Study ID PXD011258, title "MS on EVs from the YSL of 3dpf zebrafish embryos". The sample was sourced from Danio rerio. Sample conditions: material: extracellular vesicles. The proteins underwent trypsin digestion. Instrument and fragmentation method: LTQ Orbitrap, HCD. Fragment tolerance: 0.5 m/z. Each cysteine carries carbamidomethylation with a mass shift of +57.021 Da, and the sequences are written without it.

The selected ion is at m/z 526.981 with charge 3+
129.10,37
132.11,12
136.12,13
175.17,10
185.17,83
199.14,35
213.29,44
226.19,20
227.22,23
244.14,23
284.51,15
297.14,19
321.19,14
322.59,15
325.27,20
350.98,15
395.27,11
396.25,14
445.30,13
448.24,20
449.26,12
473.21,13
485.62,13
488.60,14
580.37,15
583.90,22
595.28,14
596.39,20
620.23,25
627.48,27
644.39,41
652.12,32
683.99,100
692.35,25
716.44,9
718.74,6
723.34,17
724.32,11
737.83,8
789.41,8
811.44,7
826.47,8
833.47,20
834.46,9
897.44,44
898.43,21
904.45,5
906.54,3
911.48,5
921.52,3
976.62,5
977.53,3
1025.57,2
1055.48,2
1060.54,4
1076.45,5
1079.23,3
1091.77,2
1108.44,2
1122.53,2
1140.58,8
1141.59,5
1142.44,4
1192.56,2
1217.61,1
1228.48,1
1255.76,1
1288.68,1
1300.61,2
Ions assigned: y1-H2O+ at 129.10; a2+ at 185.17; b2+ at 213.29; y4+ at 448.24; b12++ at 595.28; y12++ at 627.48; y6+ at 644.39; y13++ at 683.99; y9+ at 897.44; y9+ isotope at 898.43; y10+ at 1025.57; y11-H2O+ at 1122.53; y11+ at 1140.58; y11+ isotope at 1141.59
Peptide call: VIILDKPGVPVGPM(ox)K
Confidence in the match: 95%
Next best: VIILDKPGVPVGM(ox)PK, 5%
The peaks leave doubt about the order of one residue pair.
Modifications: oxidation on M14
Formula: C73H127N17O19S
Calculated monoisotopic mass: 1577.9215 Da
Backbone bonds with an ion: 8 of 14
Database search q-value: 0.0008
Source protein: Titin isoform X1 (ttn.2, A0AC58GHF7)
Residues whose order the peaks leave open: V1-I2, P7-V9, P10-V11, P13-K15